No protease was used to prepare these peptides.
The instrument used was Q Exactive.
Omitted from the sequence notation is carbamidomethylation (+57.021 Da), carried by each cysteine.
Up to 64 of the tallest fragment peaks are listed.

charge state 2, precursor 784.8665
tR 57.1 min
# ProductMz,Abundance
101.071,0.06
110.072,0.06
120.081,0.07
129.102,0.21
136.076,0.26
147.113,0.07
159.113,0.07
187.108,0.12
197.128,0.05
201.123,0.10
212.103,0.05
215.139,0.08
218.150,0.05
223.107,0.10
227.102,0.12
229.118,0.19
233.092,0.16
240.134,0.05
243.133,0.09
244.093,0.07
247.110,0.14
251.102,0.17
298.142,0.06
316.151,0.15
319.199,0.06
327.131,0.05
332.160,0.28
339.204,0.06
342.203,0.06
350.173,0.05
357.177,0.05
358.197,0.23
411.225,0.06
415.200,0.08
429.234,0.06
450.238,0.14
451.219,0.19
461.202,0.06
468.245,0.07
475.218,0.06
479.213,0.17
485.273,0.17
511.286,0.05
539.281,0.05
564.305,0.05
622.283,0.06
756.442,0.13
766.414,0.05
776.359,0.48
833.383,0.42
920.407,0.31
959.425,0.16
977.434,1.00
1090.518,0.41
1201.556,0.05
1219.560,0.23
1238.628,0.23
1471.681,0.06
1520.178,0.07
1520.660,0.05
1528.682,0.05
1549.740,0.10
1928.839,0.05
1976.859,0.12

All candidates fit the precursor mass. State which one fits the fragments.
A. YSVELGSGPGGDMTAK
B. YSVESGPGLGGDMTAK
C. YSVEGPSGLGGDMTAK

It's A: YSVELGSGPGGDMTAK. Matched b and y ions by option: 14 for A, 10 for B and 10 for C.

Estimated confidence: 0.99
Peak labels:
129.10	y1-H2O+
136.08	imm. Y
147.11	y1+
159.11	internal SV-CO
187.11	internal SV
201.12	y2-NH3+
212.10	internal GPG
215.14	internal EL-CO
218.15	y2+
223.11	a2+
229.12	internal VE
233.09	b2-H2O+
243.13	internal EL
251.10	b2+
298.14	internal SVE-H2O
316.15	internal SVE
319.20	y3+
327.13	internal PGGD
332.16	b3-H2O+
342.20	internal VEL
350.17	b3+
429.23	internal SVEL
450.24	y4+
451.22	a4+
461.20	b4-H2O+
479.21	b4+
622.28	y6+
776.36	y8+
833.38	y9+
920.41	y10+
959.43	y11-H2O+
977.43	y11+
1090.52	y12+
1201.56	y13-H2O+
1219.56	y13+